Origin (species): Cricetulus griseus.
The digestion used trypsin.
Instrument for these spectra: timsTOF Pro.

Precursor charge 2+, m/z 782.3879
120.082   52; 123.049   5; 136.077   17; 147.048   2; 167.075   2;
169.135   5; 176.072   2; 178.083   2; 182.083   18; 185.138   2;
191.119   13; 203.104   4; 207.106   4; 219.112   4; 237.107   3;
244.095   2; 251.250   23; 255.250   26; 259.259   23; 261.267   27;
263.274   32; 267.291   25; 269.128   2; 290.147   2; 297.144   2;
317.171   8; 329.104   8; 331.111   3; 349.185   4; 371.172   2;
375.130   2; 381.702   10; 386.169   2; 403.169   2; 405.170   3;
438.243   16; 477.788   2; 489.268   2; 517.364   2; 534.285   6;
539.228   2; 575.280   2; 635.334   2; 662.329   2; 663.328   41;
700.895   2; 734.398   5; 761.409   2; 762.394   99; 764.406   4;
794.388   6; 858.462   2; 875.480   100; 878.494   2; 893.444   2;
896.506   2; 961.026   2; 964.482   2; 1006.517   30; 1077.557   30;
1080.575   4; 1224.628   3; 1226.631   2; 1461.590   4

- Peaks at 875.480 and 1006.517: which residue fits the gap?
  Subtraction gives 131.037, which matches the residue mass of methionine (M) (131.040).

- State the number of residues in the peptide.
  11 residues in total.

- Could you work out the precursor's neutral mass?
  Taking the proton mass 1.00728 off the m/z and then multiplying by 2 gives 1562.761 Da.

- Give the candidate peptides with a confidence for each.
  (tmtpro)-DNEVLMAFASY [99%]

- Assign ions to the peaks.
  y1 182.083, b2 534.285, b3 663.328, b4 762.394, b5 875.480, b6 1006.517, b7 1077.557, b8 1224.628, b5-NH3 858.462, a3 635.334, a4 734.398, int AF-CO 191.119, int AF 219.112, int NE 244.095, imm F 120.082, imm Y 136.077

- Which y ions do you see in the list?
  y1.

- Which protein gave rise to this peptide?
  Microsomal glutathione S-transferase 1 (H671_8g19410, A0A061HWY0), residues 100 to 110 (other genes whose proteins hold it: 1).

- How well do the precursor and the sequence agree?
  Expected m/z 782.3878; deviation +0.1 ppm.